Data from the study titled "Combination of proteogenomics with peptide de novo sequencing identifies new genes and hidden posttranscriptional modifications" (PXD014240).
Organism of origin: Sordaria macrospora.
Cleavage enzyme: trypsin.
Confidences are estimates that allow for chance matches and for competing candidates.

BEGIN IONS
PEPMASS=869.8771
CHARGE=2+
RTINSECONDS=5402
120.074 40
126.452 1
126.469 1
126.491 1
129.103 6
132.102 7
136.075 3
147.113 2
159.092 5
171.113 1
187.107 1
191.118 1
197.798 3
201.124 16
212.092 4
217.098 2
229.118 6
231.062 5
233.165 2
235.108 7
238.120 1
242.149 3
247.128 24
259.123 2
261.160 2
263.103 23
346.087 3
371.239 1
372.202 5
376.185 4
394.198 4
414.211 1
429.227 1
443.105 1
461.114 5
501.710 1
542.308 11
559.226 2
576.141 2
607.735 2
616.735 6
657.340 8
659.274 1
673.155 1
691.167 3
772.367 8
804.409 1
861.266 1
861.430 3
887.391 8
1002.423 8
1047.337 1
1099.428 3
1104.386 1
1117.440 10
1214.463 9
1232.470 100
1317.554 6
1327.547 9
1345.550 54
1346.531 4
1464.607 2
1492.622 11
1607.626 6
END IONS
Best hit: KGWGLDDDDDDLFDI (high, 99%)
Mods: none | Monoisotopic mass: 1737.7370 Da | Matched intensity: 77% | Bond coverage: 12 of 14 | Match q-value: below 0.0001
Annotation:
132.102	y1 +I
247.128	y2 +D
394.198	y3 +F
372.202	b3 +KGW
429.227	b4 +G
542.308	b5 +L
657.340	b6 +D
772.367	b7 +D
887.391	b8 +D
1002.423	b9 +D
501.710	b9++
1117.440	b10 +D
559.226	b10++
1232.470	b11 +D
616.735	b11++
1345.550	b12 +L
1492.622	b13 +F
1607.626	b14 +D
229.118	y2-H2O
376.185	y3-H2O
1099.428	b10-H2O
1214.463	b11-H2O
607.735	b11-H2O++
1327.547	b12-H2O
1317.554	a12
171.113	internal GL
231.062	internal DD
233.165	internal LF-CO
235.108	internal FD-CO
261.160	internal LF
263.103	internal FD
346.087	internal DDD
414.211	internal GWGL
461.114	internal DDDD
159.092	W immonium